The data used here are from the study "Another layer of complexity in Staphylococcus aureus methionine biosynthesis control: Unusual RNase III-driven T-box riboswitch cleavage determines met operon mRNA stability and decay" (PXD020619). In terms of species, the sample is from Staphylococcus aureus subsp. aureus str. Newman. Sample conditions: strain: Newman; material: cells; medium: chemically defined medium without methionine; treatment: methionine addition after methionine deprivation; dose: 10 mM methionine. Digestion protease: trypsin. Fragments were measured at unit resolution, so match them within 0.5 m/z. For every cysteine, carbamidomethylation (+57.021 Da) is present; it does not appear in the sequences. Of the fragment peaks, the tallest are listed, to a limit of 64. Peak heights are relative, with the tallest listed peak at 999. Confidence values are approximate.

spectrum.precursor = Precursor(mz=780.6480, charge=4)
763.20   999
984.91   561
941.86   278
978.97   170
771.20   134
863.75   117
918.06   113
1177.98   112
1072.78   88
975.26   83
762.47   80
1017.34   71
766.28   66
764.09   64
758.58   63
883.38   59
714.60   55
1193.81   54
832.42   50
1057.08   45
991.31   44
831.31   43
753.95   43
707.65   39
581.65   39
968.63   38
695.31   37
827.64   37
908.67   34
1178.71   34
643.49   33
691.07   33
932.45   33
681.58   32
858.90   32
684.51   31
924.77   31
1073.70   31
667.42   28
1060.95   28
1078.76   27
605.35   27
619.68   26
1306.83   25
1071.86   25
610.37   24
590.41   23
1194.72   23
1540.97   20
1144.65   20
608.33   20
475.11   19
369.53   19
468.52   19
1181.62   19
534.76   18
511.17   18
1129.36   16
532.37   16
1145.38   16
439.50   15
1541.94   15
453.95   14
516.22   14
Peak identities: {"590.41": "y5", "832.42": "y7 +LE", "1078.76": "y9 +VF", "1193.81": "y10 +D", "1306.83": "y11 +I", "1540.97": "y13 +PH", "771.20": "y13++", "827.64": "y14++ +L", "991.31": "y17++ +NNV", "1072.78": "y18++ +Y", "1177.98": "y20++ +PI", "863.75": "y22+++ +PH", "918.06": "y23+++ +Y", "941.86": "y24+++ +A", "984.91": "y25+++ +E", "766.28": "b7", "684.51": "b12++", "978.97": "y25-H2O+++ or y25-NH3+++", "1194.72": "y10 M+1", "1541.94": "y13 M+1"}
Possible sequences: {"APEAYPHPIYNNVLPHIDVFLENGYTK[Label:13C(6)15N(2)]": "99%"}
Modifications: a heavy SILAC label on K27; Formula: C140[13C]6H211N33[15N]2O41; Calculated mass: 3118.5644 Da; Share of listed intensity explained: 45%; Backbone bonds with an ion: 15 of 26; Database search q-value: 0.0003; Protein: Aspartate-semialdehyde dehydrogenase (asd, A0A0H3KGC8); Protein positions: 174-200; Taxon: Staphylococcus aureus